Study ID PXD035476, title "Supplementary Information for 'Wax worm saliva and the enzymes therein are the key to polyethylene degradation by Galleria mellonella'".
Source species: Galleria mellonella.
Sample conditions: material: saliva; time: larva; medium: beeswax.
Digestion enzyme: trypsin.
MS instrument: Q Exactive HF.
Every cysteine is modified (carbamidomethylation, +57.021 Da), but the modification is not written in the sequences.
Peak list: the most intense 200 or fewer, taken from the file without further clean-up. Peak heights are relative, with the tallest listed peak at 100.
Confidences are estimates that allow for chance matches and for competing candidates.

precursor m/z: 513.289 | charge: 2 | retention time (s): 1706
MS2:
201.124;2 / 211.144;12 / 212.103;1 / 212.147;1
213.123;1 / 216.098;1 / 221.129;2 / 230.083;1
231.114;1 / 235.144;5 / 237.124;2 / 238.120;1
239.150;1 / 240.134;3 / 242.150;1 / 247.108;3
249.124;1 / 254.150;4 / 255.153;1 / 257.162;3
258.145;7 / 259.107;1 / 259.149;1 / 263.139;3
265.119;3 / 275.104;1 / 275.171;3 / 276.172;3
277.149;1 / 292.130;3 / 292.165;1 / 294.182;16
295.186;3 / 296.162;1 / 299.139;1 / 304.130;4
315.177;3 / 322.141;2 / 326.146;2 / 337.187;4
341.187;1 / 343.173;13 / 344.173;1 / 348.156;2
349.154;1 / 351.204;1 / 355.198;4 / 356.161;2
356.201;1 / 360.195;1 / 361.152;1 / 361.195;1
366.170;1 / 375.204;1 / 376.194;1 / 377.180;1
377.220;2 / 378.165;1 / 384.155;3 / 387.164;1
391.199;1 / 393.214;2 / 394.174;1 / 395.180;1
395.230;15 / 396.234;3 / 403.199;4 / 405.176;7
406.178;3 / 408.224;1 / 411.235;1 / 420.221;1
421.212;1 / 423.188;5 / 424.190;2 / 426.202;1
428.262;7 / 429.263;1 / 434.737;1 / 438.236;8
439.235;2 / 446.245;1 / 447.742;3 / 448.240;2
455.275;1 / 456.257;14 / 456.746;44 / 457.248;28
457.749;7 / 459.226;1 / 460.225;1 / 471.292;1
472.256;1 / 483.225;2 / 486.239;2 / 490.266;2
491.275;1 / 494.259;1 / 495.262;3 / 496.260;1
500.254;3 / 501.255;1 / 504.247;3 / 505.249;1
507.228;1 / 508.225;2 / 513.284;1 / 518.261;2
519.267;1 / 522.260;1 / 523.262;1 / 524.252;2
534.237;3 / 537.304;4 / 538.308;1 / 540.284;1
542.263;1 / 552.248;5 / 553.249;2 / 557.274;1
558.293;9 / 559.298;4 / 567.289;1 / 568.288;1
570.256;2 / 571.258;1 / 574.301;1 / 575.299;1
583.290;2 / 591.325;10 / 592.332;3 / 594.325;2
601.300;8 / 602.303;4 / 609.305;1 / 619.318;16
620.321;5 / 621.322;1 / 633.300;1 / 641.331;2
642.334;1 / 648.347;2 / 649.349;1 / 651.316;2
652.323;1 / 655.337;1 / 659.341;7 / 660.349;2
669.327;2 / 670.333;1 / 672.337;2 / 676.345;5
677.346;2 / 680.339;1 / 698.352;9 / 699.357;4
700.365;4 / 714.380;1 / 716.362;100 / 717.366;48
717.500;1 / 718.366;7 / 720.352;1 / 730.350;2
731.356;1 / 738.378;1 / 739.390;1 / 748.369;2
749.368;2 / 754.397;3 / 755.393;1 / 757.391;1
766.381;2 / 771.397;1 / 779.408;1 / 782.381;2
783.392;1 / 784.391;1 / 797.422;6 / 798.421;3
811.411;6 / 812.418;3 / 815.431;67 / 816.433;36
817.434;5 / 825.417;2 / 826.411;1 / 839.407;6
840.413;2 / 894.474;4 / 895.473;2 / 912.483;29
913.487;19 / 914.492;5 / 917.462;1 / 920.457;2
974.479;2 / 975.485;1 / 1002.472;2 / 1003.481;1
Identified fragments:
mz,ion
294.182,y2 +FK
395.230,y3 +T
558.293,y4 +Y
659.341,y5 +T
716.362,y6 +G
815.431,y7 +V
912.483,y8 +P
456.746,y8++
211.144,b2 +IP
276.172,y2-H2O
377.220,y3-H2O
540.284,y4-H2O
641.331,y5-H2O
698.352,y6-H2O
797.422,y7-H2O
894.474,y8-H2O
447.742,y8-H2O++
714.380,b7-H2O
513.284,precursor++
221.129,internal TF-CO
231.114,internal TF-H2O
237.124,internal TY-CO
240.134,internal VGT-H2O
247.108,internal TY-H2O
249.124,internal TF
254.150,internal PVG
258.145,internal VGT
265.119,internal TY
304.130,internal GTY-H2O
322.141,internal GTY
355.198,internal PVGT
421.212,internal VGTY
423.188,internal GTYT
518.261,internal PVGTY
212.147,b2 iso1
255.153,internal PVG iso1
259.149,internal VGT iso1
295.186,y2 iso1
356.201,internal PVGT iso1
396.234,y3 iso1
424.190,internal GTYT iso1
448.240,y8-H2O++ iso1
457.248,y8++ iso1
457.749,y8++ iso2
519.267,internal PVGTY iso1
559.298,y4 iso1
642.334,y5-H2O iso1
660.349,y5 iso1
699.357,y6-H2O iso1
717.366,y6 iso1
718.366,y6 iso2
798.421,y7-H2O iso1
816.433,y7 iso1
817.434,y7 iso2
895.473,y8-H2O iso1
913.487,y8 iso1
914.492,y8 iso2
Peptide: IPVGTYTFK
Match confidence: firm
Could also be: n/a
Modifications: none
Elemental formula: C50H76N10O13
Theoretical neutral mass: 1024.5593 Da
Explained intensity: 65%
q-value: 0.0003
Protein: MD-2-related lipid-recognition protein-like (LOC113512908, A0A6J1WFM3)
Taxon: Galleria mellonella
Stretches of unproven order: F8-K9